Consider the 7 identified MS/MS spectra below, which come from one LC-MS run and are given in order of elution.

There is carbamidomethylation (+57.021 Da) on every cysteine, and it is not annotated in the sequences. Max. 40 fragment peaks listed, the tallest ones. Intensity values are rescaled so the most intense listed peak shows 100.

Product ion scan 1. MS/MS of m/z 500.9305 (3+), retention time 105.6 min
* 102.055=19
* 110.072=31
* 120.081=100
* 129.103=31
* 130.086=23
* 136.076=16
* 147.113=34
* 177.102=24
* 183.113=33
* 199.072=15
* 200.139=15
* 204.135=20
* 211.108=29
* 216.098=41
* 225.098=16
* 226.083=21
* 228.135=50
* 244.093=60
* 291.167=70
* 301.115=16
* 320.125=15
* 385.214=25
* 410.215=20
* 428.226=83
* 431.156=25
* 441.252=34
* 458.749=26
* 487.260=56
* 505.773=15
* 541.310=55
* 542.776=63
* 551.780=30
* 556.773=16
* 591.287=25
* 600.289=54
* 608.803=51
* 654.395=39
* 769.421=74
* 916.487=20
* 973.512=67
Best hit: [+43.0058]-KINEGFDLLHSGK [good]
Modified residues: carbamylation on the N-terminus
Peak labels:
* 147.113 = y1
* 204.135 = y2
* 291.167 = y3
* 428.226 = y4
* 541.310 = y5
* 654.395 = y6
* 769.421 = y7
* 385.214 = y7(2+)
* 916.487 = y8
* 458.749 = y8(2+)
* 973.512 = y9
* 487.260 = y9(2+)
* 551.780 = y10(2+)
* 608.803 = y11(2+)
* 129.103 = y1-18
* 130.086 = y1-17
* 410.215 = y4-18
* 542.776 = y10-18(2+)
* 600.289 = y11-17(2+)
* 200.139 = internal-IN-28
* 216.098 = internal-NE-28
* 225.098 = internal-HS
* 226.083 = internal-NE-18
* 228.135 = internal-IN
* 244.093 = internal-NE
* 301.115 = internal-NEG
* 320.125 = internal-GFD
* 102.055 = imm(E)
* 110.072 = imm(H)
* 120.081 = imm(F)

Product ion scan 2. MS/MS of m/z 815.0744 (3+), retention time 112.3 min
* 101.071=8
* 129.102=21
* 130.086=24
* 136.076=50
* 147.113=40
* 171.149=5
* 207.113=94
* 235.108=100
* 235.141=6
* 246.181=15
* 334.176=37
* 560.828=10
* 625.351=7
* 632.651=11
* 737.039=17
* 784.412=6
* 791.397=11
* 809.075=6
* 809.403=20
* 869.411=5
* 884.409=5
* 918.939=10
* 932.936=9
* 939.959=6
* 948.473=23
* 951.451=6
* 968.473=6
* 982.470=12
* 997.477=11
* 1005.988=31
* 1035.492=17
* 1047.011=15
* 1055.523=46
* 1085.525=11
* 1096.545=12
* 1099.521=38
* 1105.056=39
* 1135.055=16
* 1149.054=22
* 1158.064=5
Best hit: AYVVDCSNREEIYRSLNQVK [good]
Modified residues: only the fixed ones
Protein match: 17-beta-hydroxysteroid dehydrogenase 13 (HSD17B13, Q7Z5P4)
Location: 89-108
Peak labels:
* 147.113 = y1
* 246.181 = y2
* 560.828 = y9(2+)
* 625.351 = y10(2+)
* 948.473 = y15(2+)
* 1005.988 = y16(2+)
* 1055.523 = y17(2+)
* 1105.056 = y18(2+)
* 737.039 = y18(3+)
* 791.397 = y19(3+)
* 235.108 = b2
* 334.176 = b3
* 1035.492 = b17(2+)
* 1099.521 = b18(2+)
* 1149.054 = b19(2+)
* 129.102 = y1-18
* 130.086 = y1-17
* 939.959 = y15-17(2+)
* 997.477 = y16-17(2+)
* 1047.011 = y17-17(2+)
* 1096.545 = y18-17(2+)
* 869.411 = b14-18(2+)
* 207.113 = a2
* 809.075 = p-18(3+)
* 809.403 = p-17(3+)
* 101.071 = imm(Q)
* 136.076 = imm(Y)

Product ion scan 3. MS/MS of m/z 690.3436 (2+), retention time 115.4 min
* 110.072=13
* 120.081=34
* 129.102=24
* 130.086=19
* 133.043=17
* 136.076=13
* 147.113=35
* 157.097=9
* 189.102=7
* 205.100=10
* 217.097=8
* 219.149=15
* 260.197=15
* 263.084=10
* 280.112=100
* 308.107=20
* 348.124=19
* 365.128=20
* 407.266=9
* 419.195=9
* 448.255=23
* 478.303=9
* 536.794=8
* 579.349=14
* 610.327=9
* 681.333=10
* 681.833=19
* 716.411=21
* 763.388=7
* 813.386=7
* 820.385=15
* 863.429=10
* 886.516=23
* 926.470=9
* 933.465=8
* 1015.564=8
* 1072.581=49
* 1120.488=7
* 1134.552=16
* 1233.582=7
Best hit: CFGEGIHTAFLK [firm]
Modified residues: only the fixed ones
Protein match: Carbamoyl-phosphate synthase [ammonia], mitochondrial (CPS1, P31327)
Location: 1337-1348
Peak labels:
* 147.113 = y1
* 260.197 = y2
* 407.266 = y3
* 478.303 = y4
* 579.349 = y5
* 716.411 = y6
* 886.516 = y8
* 1015.564 = y9
* 1072.581 = y10
* 536.794 = y10(2+)
* 610.327 = y11(2+)
* 308.107 = b2
* 365.128 = b3
* 1120.488 = b10
* 1233.582 = b11
* 129.102 = y1-18
* 130.086 = y1-17
* 133.043 = a1
* 280.112 = a2
* 681.333 = p-18(2+)
* 681.833 = p-17(2+)
* 110.072 = imm(H)
* 120.081 = imm(F)

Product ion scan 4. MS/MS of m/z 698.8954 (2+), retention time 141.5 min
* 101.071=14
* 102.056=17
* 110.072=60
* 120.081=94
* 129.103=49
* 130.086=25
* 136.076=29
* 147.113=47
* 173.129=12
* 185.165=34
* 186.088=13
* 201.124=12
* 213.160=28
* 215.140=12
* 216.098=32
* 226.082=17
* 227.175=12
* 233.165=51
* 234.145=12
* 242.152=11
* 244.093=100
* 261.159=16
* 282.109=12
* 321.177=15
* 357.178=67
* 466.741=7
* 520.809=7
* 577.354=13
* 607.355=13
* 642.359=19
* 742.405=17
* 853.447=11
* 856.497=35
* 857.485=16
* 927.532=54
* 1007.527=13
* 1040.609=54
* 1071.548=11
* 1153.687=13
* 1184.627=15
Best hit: NEILATLHAISSK [firm]
Modified residues: none
Protein match: Glycine dehydrogenase (decarboxylating), mitochondrial (GLDC, P23378)
Location: 114-126
Peak labels:
* 147.113 = y1
* 234.145 = y2
* 321.177 = y3
* 642.359 = y6
* 856.497 = y8
* 927.532 = y9
* 1040.609 = y10
* 520.809 = y10(2+)
* 1153.687 = y11
* 577.354 = y11(2+)
* 244.093 = b2
* 357.178 = b3
* 129.103 = y1-18
* 130.086 = y1-17
* 226.082 = b2-18
* 216.098 = a2
* 173.129 = internal-IS-28
* 201.124 = internal-IS
* 215.140 = internal-TL
* 227.175 = internal-IL
* 102.056 = imm(E)
* 110.072 = imm(H)

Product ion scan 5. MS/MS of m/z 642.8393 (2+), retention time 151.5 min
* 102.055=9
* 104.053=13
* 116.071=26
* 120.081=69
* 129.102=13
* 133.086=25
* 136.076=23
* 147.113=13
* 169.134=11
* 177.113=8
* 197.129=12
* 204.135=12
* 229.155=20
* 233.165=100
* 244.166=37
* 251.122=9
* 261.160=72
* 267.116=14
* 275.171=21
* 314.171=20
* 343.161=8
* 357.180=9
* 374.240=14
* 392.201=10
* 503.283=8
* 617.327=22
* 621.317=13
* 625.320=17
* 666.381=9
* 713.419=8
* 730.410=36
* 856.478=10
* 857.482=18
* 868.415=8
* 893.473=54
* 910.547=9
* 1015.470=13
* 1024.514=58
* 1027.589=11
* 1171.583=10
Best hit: LFMYLNEVAGK [firm]
Modified residues: none
Protein match: Argininosuccinate synthase (ASS1, P00966)
Location: 250-260
Peak labels:
* 147.113 = y1
* 204.135 = y2
* 275.171 = y3
* 374.240 = y4
* 503.283 = y5
* 617.327 = y6
* 730.410 = y7
* 893.473 = y8
* 1024.514 = y9
* 1171.583 = y10
* 261.160 = b2
* 392.201 = b3
* 129.102 = y1-18
* 233.165 = a2
* 343.161 = internal-NEV
* 357.180 = internal-LNE
* 102.055 = imm(E)
* 104.053 = imm(M)
* 120.081 = imm(F)
* 136.076 = imm(Y)

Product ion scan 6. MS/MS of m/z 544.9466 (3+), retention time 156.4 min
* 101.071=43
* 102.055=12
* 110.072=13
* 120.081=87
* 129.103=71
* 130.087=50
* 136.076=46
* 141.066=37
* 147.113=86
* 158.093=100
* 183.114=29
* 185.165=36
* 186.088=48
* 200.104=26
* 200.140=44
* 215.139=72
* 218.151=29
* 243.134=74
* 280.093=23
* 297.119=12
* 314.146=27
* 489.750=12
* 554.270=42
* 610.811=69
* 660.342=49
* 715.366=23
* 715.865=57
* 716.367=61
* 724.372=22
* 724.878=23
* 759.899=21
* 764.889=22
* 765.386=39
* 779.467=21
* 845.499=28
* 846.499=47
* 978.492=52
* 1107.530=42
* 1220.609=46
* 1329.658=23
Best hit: NAQVLEYFRMYAK [firm]
Modified residues: none
Protein match: Flavin-containing monooxygenase 5 (FMO5, P49326)
Location: 85-97
Peak labels:
* 147.113 = y1
* 218.151 = y2
* 978.492 = y7
* 489.750 = y7(2+)
* 1107.530 = y8
* 554.270 = y8(2+)
* 1220.609 = y9
* 610.811 = y9(2+)
* 660.342 = y10(2+)
* 724.372 = y11(2+)
* 759.899 = y12(2+)
* 186.088 = b2
* 314.146 = b3
* 129.103 = y1-18
* 130.087 = y1-17
* 200.140 = y2-18
* 715.366 = y11-18(2+)
* 715.865 = y11-17(2+)
* 297.119 = b3-17
* 158.093 = a2
* 200.104 = internal-AQ
* 215.139 = internal-LE-28
* 243.134 = internal-LE
* 101.071 = imm(Q)
* 102.055 = imm(E)
* 120.081 = imm(F)
* 136.076 = imm(Y)
* 716.367 = y11-17(2+) 13C
* 724.878 = y11(2+) 13C

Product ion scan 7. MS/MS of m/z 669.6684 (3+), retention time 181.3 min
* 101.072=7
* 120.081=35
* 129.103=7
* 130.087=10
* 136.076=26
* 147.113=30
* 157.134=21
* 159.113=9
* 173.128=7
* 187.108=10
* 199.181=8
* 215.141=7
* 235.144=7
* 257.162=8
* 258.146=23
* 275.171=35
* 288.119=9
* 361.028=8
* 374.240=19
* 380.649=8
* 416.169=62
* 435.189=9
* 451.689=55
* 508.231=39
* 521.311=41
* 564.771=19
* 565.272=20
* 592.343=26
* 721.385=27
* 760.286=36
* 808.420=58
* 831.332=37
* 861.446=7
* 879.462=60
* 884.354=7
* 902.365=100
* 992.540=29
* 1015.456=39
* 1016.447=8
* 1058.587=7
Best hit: CPTSDGAAAAILASEAFVQK [firm]
Modified residues: only the fixed ones
Protein match: Sterol carrier protein 2 (SCP2, P22307)
Location: 225-244
Peak labels:
* 147.113 = y1
* 275.171 = y2
* 374.240 = y3
* 521.311 = y4
* 592.343 = y5
* 721.385 = y6
* 808.420 = y7
* 879.462 = y8
* 992.540 = y9
* 760.286 = b8
* 831.332 = b9
* 902.365 = b10
* 1015.456 = b11
* 129.103 = y1-18
* 130.087 = y1-17
* 257.162 = y2-18
* 258.146 = y2-17
* 861.446 = y8-18
* 884.354 = b10-18
* 288.119 = internal-ASE
* 435.189 = internal-SEAF
* 101.072 = imm(Q)
* 120.081 = imm(F)

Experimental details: The origin of the sample is Homo sapiens. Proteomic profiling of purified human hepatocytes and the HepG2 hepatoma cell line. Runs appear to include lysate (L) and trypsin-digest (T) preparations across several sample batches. Recorded for this sample: method: Q Exactive, LC-MS/MS. Precursors were fragmented using HCD.